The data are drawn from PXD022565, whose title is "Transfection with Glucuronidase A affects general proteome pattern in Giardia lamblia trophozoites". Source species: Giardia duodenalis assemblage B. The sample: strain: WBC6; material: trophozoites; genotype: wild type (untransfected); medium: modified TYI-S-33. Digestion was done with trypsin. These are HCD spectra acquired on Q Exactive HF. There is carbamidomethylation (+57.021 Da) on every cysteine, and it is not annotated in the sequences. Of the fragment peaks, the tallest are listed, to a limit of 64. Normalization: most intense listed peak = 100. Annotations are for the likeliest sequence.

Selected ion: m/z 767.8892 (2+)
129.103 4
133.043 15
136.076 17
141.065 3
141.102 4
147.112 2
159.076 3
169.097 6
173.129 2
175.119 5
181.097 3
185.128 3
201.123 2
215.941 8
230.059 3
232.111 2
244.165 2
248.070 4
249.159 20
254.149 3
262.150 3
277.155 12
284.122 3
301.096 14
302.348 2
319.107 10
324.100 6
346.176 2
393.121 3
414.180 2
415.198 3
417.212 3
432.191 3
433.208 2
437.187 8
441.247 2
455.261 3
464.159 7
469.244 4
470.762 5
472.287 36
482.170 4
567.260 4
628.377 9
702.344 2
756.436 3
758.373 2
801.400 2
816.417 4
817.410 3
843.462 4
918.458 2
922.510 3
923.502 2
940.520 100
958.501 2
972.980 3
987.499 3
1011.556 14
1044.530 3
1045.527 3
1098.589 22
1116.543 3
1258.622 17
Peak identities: 175.119 y1 +R, 262.150 y2 +S, 472.287 y4 +PL, 628.377 y6 +GV, 756.436 y7 +Q, 843.462 y8 +S, 940.520 y9 +P, 470.762 y9++, 1011.556 y10 +A, 1098.589 y11 +S, 1258.622 y12 +C, 277.155 b2 +IY, 437.187 b3 +C, 455.261 y4-NH3, 922.510 y9-H2O, 923.502 y9-NH3, 702.344 y13-H2O++, 249.159 a2, 141.065 int. SA-H2O, 141.102 int. AP-CO, 159.076 int. SA, 169.097 int. AP, 173.129 int. LS-CO, 201.123 int. LS, 230.059 int. CS-H2O, 248.070 int. CS, 254.149 int. GVP, 301.096 int. CSA-H2O, 319.107 int. CSA, 324.100 int. YC, 482.170 int. YCSA, 133.043 imm. C(cam), 136.076 imm. Y
Peptide: IYCSAPSQGVPLSR, probability 0.99
Modified residues: only the fixed ones; Chemical formula: C66H107N19O21S; Bonds covered: 10 of 13; Observed mass: 1533.764 Da